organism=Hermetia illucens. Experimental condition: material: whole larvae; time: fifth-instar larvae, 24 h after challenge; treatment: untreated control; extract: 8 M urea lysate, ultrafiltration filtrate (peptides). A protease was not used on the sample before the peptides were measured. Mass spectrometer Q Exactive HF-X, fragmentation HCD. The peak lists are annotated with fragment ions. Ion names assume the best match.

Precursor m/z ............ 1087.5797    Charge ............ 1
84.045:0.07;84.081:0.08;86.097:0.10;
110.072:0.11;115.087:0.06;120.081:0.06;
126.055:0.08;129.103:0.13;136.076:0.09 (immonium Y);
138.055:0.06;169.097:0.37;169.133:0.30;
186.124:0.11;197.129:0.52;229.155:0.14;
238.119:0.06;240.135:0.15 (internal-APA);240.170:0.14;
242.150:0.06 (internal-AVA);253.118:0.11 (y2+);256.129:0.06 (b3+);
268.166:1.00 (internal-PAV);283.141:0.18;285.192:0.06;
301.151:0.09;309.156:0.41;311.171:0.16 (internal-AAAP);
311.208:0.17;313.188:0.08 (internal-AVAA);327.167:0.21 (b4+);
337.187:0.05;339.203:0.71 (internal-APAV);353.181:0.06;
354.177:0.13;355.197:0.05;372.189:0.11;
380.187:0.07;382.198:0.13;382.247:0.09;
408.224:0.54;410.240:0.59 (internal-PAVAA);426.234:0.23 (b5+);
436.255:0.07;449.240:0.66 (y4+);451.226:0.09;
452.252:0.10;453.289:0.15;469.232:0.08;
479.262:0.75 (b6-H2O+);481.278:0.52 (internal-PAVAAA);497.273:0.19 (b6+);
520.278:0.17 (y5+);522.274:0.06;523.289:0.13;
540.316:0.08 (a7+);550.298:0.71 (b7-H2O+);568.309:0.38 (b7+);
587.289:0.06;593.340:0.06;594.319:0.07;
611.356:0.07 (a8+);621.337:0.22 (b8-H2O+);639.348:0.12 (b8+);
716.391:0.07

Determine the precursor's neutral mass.
Computed: 1086.572 Da. Method: (m/z − 1.00728) × 1.

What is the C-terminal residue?
Tyrosine, written Y.

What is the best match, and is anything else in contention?
SAPAVAAAPVAY (confidence 0.99)